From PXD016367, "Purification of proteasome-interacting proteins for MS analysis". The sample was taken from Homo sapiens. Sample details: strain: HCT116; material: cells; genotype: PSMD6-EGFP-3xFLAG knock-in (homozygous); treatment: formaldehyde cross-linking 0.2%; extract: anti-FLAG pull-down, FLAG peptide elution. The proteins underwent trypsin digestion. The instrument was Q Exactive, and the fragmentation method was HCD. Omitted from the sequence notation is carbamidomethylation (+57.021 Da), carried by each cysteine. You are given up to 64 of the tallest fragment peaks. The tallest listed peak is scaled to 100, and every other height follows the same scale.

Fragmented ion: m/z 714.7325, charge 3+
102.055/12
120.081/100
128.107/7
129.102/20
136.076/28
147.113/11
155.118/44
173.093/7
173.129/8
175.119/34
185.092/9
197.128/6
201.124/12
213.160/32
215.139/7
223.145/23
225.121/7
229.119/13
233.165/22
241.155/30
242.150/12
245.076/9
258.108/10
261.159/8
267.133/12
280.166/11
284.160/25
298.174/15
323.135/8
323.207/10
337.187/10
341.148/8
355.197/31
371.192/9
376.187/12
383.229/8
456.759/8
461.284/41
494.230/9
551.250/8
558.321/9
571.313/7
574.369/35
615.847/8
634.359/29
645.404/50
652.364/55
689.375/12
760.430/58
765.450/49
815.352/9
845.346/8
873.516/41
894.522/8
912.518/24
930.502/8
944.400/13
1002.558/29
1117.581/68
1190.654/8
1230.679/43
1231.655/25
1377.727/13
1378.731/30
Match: (+26.02)-EKAPSIIFIDELDAIGTKR [85%]
Modified residues: an acetaldehyde adduct on the N-terminus; Monoisotopic mass: 2141.1732 Da; Precursor error: +1.1 ppm; Intensity explained: 69%; Bonds covered: 13 of 18; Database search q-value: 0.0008; Protein's organism: Homo sapiens
Assignments:
m/z 120.081: immonium F
m/z 1117.581: y10
m/z 760.430: y7
m/z 652.364: b6
m/z 645.404: y6
m/z 765.450: b7
m/z 1230.679: y11
m/z 461.284: y4
m/z 873.516: y8
m/z 574.369: y5
m/z 175.119: y1
m/z 355.197: b3
m/z 1002.558: y9
m/z 634.359: b6-H2O
m/z 284.160: b2
m/z 912.518: b8
m/z 233.165: int IF-CO
m/z 298.174: int PSI
m/z 229.119: int ID
m/z 1377.727: y12
m/z 242.150: int AIG
m/z 267.133: b2-NH3
m/z 201.124: int SI
m/z 689.375: y12 2+
m/z 102.055: immonium E
m/z 376.187: int FID
m/z 280.166: int PSI-H2O
m/z 323.207: y6 2+
m/z 337.187: b3-H2O
m/z 245.076: int DE
m/z 185.092: int PS
m/z 383.229: b7 2+
m/z 456.759: b8 2+
m/z 261.159: int IF
m/z 173.129: int SI-CO